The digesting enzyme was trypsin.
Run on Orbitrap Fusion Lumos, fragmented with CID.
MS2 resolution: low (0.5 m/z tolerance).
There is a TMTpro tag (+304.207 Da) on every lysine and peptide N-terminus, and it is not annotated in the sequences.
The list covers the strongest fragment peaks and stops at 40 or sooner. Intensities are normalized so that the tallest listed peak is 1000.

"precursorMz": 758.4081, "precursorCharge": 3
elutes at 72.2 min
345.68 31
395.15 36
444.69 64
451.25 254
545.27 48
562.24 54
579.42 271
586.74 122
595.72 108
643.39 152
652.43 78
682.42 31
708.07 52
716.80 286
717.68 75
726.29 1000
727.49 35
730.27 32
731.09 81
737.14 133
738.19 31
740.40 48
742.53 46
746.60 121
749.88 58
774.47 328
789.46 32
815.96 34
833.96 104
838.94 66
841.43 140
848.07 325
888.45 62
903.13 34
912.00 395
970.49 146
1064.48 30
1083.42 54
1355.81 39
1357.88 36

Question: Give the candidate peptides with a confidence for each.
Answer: THM(+15.99)VVSNTLEDFQK, probability 0.99

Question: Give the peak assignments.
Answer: 345.68 is b3^2, 395.15 is b4^2, 444.69 is b5^2, 451.25 is y1, 545.27 is b7^2, 562.24 is y2-17, 579.42 is y2, 586.74 is b8-18^2, 595.72 is b8^2, 643.39 is b9-18^2, 652.43 is b9^2, 716.80 is b10^2, 726.29 is y3, 774.47 is b11^2, 789.46 is b4, 838.94 is b12-18^2, 841.43 is y4, 848.07 is b12^2, 888.45 is b5, 912.00 is b13^2, 970.49 is y5, 1083.42 is y6